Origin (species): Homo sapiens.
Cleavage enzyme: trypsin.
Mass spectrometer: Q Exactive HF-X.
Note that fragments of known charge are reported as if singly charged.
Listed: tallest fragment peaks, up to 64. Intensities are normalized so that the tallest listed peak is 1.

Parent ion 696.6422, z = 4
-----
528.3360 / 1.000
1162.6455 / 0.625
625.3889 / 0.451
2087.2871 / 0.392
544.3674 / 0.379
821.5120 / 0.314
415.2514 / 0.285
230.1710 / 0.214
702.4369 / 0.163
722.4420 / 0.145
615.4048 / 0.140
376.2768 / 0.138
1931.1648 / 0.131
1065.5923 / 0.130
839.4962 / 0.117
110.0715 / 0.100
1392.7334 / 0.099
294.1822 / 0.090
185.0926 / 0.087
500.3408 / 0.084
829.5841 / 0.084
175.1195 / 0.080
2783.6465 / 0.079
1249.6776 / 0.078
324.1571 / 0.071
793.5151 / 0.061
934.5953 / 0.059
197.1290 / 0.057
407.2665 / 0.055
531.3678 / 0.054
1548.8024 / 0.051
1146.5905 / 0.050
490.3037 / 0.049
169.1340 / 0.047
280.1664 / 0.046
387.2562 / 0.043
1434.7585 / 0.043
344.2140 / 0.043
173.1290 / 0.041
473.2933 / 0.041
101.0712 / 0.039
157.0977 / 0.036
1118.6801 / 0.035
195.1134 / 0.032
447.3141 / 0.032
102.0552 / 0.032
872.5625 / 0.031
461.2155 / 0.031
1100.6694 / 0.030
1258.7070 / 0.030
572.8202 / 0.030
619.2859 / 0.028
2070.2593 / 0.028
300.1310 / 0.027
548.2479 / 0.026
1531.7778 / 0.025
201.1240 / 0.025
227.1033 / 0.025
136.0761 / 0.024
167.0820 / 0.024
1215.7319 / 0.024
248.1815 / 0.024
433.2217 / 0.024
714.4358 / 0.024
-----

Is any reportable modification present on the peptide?
Yes, the following: a TMT 6/10/11-plex tag on the N-terminus and a TMT 6/10/11-plex tag on K23.

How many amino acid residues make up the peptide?
Length: 23 residues.

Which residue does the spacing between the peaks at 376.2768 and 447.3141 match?
The difference is 71.0373, which corresponds to alanine (A), residue mass 71.0371.

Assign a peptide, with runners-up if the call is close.
[TMT6plex]-NALPPVLTTVNGQSPPEHSAPAK[TMT6plex]
Probability correct: 0.99

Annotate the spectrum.
imm. Q (101.0712); imm. E (102.0552); imm. H (110.0715); internal SP-CO (157.0977); internal SP-H2O (167.0820); internal PV-CO (169.1340); internal TV-CO (173.1290); internal SP (185.0926); internal PP (195.1134); internal PV (197.1290); internal TV (201.1240); internal PE (227.1033); whole tag (230.1710); internal PPV (294.1822); internal NGQ (300.1310); internal PPE (324.1571); b1 (344.2140); y1 (376.2768); a2 (387.2562); internal LPPV (407.2665); b2 (415.2514); y2 (447.3141); internal PPEH (461.2155); a3 (500.3408); b3 (528.3360); y3 (544.3674); internal PPEHS (548.2479); y9-H2O 2+ (572.8202); y4 (615.4048); internal PPEHSA (619.2859); b4 (625.3889); y5 (702.4369); b5 (722.4420); a6 (793.5151); b6 (821.5120); y6 (839.4962); b7 (934.5953); y8 (1065.5923); b9-H2O (1118.6801); y9 (1162.6455); y10 (1249.6776); y12 (1434.7585); y13-NH3 (1531.7778); y13 (1548.8024)

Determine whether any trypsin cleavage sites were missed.
Zero.

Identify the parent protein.
La-related protein 1 (LARP1, Q6PKG0), residues 130 to 152.

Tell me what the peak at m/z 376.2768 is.
The peak at m/z 376.2768 is y1: the last residue (K), charge 1+.